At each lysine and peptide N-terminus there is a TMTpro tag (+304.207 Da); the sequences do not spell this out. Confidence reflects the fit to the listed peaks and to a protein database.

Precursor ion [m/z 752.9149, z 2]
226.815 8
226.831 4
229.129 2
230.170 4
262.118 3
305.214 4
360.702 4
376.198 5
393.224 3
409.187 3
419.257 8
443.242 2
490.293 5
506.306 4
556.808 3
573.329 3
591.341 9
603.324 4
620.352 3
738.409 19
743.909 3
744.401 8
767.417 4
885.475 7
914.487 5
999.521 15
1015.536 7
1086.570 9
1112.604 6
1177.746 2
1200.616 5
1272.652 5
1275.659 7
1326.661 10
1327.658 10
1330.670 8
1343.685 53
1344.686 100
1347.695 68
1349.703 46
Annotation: y3+ +FAR at 393.224, y4+ +L at 506.306, y5+ +N at 620.352, y6+ +F at 767.417, y7+ +F at 914.487, y8+ +T at 1015.536, y9+ +A at 1086.570, b1+ +N at 419.257, b2+ +A at 490.293, b3+ +T at 591.341, b4+ +F at 738.409, b5+ +F at 885.475, b6+ +N at 999.521, b7+ +L at 1112.604, y2-NH3+ at 229.129, y3-NH3+ at 376.198, y5-NH3+ at 603.324, b3-H2O+ at 573.329, precursor-H2O++ at 743.909, precursor-NH3++ at 744.401, int FFN at 409.187, cleaved tag at 305.214
Peptide: NATFFNLFAR (prob. 99%)
Modifications: only the fixed ones; Formula: C65[13C]7H106N16[15N]2O17; Monoisotopic mass: 1503.8159 Da; Matched intensity: 28%; Cleavages seen: 7 of 9; Protein: Endolytic murein transglycosylase (mltG, Q6MRF5); Location: 67-76; Species: Bdellovibrio bacteriovorus; Observed mass: 1503.815 Da

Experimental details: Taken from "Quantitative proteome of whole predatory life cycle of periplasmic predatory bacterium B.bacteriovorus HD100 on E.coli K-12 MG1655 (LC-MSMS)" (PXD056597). Sample: Bdellovibrio bacteriovorus HD100. The sample: strain: HD100 and K-12 MG1655; material: cell pellet; genotype: wild type; medium: Ca/HEPES buffer. enzyme=trypsin. Analysis was carried out on Orbitrap Fusion Lumos.